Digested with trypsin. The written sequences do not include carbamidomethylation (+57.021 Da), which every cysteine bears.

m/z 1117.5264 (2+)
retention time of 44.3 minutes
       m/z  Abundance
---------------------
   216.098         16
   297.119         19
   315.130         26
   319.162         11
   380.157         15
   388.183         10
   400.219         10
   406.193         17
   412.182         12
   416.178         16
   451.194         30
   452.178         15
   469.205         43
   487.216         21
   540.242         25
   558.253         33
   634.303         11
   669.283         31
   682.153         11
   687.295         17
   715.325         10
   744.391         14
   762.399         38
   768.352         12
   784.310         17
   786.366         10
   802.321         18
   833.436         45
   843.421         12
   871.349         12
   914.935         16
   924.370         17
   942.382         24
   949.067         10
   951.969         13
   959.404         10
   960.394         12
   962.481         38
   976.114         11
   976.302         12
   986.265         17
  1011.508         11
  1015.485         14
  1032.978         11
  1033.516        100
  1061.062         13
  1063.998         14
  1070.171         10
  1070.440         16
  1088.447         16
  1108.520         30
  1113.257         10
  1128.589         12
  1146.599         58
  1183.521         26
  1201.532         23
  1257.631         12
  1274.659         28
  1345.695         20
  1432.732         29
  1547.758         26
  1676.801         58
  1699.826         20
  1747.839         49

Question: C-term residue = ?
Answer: Residue: alanine (A).

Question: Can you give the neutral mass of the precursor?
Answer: Using (m/z − 1.00728) × 2, the mass is 2233.038 Da.

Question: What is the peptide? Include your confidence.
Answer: EGQTAAEDSAQIAEAKVESQTA (confidence 0.99)

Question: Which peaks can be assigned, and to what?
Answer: 216.098 SQ internal | 297.119 b3-H2O | 315.130 b3 | 319.162 y3 | 388.183 y4-H2O | 400.219 SAQI internal | 406.193 y4 | 416.178 b4 | 469.205 b5-H2O | 487.216 b5 | 540.242 b6-H2O | 558.253 b6 | 634.303 y6 | 669.283 b7-H2O | 687.295 b7 | 744.391 y7-H2O | 762.399 y7 | 784.310 b8-H2O | 802.321 b8 | 833.436 y8 | 871.349 b9-H2O | 914.935 b18++ | 942.382 b10-H2O | 960.394 b10 | 962.481 y9 | 1015.485 y20-H2O++ | 1033.516 y10 | 1063.998 b21-H2O++ | 1070.440 b11-H2O | 1088.447 b11 | 1108.520 prec-H2O++ | 1128.589 y11-H2O | 1146.599 y11 | 1183.521 b12-H2O | 1201.532 b12 | 1257.631 y12-NH3 | 1274.659 y12 | 1345.695 y13 | 1432.732 y14 | 1547.758 y15 | 1676.801 y16 | 1699.826 b17 | 1747.839 y17

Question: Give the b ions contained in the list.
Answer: b3, b4, b5, b6, b7, b8, b10, b11, b12, b17 and b18.

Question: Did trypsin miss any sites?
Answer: 1 missed: after K16.